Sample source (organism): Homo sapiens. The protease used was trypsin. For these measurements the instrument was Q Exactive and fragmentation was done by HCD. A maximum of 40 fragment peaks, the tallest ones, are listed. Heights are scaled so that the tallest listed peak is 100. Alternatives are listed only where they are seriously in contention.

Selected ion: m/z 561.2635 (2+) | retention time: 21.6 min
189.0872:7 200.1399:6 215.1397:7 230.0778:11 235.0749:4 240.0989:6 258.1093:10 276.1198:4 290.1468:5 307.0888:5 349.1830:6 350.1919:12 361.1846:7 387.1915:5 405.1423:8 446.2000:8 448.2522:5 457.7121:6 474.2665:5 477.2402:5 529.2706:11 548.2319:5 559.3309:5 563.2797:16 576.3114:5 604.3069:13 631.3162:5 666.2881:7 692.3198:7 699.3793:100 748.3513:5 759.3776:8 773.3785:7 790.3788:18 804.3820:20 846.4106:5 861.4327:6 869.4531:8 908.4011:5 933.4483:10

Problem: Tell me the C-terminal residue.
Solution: Residue: arginine (R).

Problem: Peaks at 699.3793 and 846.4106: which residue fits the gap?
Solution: Taking the difference yields 147.0313, in agreement with methionine (M) with oxidation, residue mass 147.0354.

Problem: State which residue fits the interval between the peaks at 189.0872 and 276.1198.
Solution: Spacing 87.0326 -> serine (S), residue mass 87.0320.

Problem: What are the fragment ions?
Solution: {"y3 +GER": 361.1846, "y4 +L": 474.2665, "y6 +PQ": 699.3793, "y6 2+": 350.1919, "y7 +M[Oxidation]": 846.4106, "y8 +S": 933.4483, "b2 +ST": 189.0872, "b3 +S": 276.1198, "y8-CH4SO": 869.4531, "b3-H2O": 258.1093, "b4-H2O": 405.1423, "prec-CH4SO 2+": 529.2706, "int(SM[Oxidation])": 235.0749}

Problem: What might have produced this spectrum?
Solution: STSM[Oxidation]PQLGER
Probability correct: 90%

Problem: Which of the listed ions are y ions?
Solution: y3, y4, y6, y7 and y8.

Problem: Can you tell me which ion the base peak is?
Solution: The m/z 699.3793 peak is y6, meaning the last 6 residues (PQLGER), charge 1+.

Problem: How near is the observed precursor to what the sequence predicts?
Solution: m/z (calc) = 561.2664; error = -5.2 ppm.